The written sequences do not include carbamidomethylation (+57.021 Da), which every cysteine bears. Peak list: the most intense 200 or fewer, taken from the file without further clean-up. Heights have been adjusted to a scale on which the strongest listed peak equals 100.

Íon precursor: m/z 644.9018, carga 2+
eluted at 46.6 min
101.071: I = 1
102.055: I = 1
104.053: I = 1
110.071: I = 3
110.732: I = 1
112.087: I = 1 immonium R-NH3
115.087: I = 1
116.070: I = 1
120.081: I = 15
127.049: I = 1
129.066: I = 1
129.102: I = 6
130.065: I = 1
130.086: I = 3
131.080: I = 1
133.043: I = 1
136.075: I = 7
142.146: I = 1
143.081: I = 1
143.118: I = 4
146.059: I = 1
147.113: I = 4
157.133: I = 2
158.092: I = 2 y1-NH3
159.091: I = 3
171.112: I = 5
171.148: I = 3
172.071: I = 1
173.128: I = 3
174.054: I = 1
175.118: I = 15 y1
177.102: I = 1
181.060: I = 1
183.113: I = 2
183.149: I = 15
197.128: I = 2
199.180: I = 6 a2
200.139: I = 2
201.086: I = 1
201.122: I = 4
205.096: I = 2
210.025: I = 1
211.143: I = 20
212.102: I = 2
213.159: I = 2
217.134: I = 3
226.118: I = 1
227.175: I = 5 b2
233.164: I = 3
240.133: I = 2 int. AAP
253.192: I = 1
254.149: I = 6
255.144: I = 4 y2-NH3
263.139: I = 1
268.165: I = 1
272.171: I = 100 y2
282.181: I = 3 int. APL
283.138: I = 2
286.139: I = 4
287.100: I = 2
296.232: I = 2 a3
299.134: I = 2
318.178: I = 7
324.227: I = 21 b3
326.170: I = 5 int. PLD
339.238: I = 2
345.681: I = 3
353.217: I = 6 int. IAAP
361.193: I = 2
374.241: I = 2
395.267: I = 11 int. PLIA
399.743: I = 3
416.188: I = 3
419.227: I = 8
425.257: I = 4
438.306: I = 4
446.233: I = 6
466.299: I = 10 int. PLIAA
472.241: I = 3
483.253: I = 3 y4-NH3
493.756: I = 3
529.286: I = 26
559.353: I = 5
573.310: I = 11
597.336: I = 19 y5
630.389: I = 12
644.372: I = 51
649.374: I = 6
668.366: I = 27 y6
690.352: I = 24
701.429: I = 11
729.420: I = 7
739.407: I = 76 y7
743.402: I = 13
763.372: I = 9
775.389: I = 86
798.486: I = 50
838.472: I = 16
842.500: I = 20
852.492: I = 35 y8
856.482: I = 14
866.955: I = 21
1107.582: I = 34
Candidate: ILPLIAAPLDPR [secure]
PTMs: none; Calculated monoisotopic mass: 1287.7915 Da; Bonds covered: 8 of 11; Precursor neutral mass: 1287.789 Da

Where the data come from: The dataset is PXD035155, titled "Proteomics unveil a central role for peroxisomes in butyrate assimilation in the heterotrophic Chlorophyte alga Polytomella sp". Sample from Polytomella sp. SAG 198.80. The digestion used trypsin. Instrument for these spectra: Q Exactive HF.